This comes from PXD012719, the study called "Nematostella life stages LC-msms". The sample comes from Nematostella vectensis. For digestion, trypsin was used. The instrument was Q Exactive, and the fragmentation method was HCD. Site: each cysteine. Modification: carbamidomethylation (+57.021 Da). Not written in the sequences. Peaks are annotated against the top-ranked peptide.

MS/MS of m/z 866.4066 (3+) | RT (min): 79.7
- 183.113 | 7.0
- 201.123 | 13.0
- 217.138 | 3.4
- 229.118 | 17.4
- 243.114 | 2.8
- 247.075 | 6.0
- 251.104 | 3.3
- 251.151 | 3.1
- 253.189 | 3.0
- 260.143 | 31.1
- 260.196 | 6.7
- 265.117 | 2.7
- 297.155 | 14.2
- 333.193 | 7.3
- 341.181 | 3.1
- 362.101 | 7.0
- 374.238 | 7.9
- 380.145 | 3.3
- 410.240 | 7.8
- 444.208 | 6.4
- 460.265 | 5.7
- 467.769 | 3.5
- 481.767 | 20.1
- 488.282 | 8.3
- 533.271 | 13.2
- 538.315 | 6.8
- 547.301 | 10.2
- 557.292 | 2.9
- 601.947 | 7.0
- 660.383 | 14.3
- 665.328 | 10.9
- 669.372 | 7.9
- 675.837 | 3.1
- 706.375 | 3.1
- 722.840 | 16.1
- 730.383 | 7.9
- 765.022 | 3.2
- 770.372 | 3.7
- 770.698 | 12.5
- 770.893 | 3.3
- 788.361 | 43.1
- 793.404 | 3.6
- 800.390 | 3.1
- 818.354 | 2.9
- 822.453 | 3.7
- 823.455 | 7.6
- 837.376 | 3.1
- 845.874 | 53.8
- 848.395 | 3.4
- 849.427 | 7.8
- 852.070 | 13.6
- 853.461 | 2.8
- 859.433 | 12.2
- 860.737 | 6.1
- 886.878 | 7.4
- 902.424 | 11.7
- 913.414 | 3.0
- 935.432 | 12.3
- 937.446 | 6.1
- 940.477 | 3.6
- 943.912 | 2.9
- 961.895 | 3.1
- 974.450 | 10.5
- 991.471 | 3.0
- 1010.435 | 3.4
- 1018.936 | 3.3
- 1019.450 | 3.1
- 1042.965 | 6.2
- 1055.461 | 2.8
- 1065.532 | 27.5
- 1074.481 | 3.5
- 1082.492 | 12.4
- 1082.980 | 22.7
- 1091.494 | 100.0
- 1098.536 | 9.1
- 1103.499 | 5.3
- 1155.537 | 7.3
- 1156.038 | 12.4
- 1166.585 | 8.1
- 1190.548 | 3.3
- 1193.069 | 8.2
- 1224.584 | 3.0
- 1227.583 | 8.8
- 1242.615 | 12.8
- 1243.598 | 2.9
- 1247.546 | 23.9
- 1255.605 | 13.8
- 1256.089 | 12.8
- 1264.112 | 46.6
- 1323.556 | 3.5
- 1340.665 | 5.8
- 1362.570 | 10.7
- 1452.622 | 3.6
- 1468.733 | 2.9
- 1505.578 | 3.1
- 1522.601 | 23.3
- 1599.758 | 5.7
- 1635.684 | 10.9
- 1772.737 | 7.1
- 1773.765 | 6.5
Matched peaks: y2 = 260.20; y3 = 374.24; y4 = 488.28; y6 = 730.38; y7 = 859.43; y8 = 974.45; y9 = 1103.50; y11 = 1247.55; y12 = 1362.57; y13 = 1522.60; y14 = 1635.68; y14++ = 818.35; y15 = 1772.74; y15++ = 886.88; y18++ = 1042.97; y19++ = 1091.49; y20++ = 1155.54; y20+++ = 770.70; b8++ = 481.77; b9++ = 538.32; b11++ = 675.84; b18++ = 1055.46; y13-NH3 = 1505.58; y19-H2O++ = 1082.49; y19-NH3++ = 1082.98; a2 = 260.14; p-NH3+++ = 860.74; internal PAQ = 297.16; internal PAQI = 410.24; internal PAQIH = 547.30; internal PAQIHI = 660.38; y20++ iso1 = 1156.04
Peptide call: [+43.0058]-LMKPAQIHICDGSEDENQNNIK (confidence 0.60); or LMK[+43.0058]PAQIHICDGSEDENQNNIK (confidence 0.10)
These differ only in where the modification sits.